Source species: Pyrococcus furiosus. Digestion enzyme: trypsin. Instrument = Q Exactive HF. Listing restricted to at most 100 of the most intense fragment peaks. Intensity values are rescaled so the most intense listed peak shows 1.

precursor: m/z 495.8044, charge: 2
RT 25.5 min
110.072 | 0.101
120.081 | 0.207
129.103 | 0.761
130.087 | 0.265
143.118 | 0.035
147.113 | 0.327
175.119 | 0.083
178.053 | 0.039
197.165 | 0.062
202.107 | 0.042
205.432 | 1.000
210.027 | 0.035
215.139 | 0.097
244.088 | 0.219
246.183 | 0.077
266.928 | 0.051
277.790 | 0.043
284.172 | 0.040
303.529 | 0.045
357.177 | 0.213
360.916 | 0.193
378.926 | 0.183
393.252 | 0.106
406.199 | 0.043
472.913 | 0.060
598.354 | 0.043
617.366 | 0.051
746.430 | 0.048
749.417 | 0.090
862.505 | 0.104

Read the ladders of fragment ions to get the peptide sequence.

The neutral mass calculated from the precursor m/z 495.8044 and charge 2+ is 989.594 Da.

Take water plus a proton (19.018) as the start and read the y series from the C-terminus:
y1 147.113: +128.095 = K
y2 246.183: +99.070 = V
y3 393.252: +147.069 = F
y 749.417: +356.165 = a gap, left open
y 862.505: +113.088 = L/I
MH+ - last y ion: 128.10 = K

Putting the steps together: KL{356.165}FVK. This is not a full sequence. L is written for L/I.

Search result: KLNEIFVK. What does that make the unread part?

- NEI: calculated 356.170, observed 356.165
Peptide mass: 989.591 Da (calculated).

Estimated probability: 99%
Ion assignments: 120.081 imm. F; 129.103 y1-H2O; 130.087 y1-NH3; 147.113 y1; 246.183 y2; 357.177 LNE internal; 393.252 y3; 598.354 b5; 617.366 y5-H2O; 749.417 y6; 862.505 y7